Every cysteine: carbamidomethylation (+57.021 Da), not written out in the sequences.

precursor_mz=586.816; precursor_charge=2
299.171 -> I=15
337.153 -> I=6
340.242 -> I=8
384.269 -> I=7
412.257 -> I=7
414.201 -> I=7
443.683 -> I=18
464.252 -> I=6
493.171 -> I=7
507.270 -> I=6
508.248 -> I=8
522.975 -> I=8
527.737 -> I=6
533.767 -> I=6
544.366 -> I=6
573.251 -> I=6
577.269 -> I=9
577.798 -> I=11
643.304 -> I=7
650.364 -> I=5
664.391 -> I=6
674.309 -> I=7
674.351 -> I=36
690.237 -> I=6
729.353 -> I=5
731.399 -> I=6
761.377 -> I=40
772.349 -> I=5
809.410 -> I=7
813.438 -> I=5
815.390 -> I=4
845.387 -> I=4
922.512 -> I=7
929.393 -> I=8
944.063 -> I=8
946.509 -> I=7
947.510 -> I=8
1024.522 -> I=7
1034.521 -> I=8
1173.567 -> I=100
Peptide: LNALSGEALER
Assignment confidence: 90%
Chemical formula: C49H85N15O18
Monoisotopic mass: 1171.6197 Da
Bond coverage: 3 of 10
Protein: SapC family protein (CCNA_01052, A0A0H3C718)
Order not shown by the fragments: L1-A3, G6-R11
Identified fragments: y7 761.377, y6 674.351, b3 299.171, b4 412.257, y9-H2O++ 464.252

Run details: Organism of origin: Caulobacter vibrioides NA1000. Sample conditions: strain: NA1000; medium: PYE. Digestion was done with trypsin. Instrument | timsTOF Pro.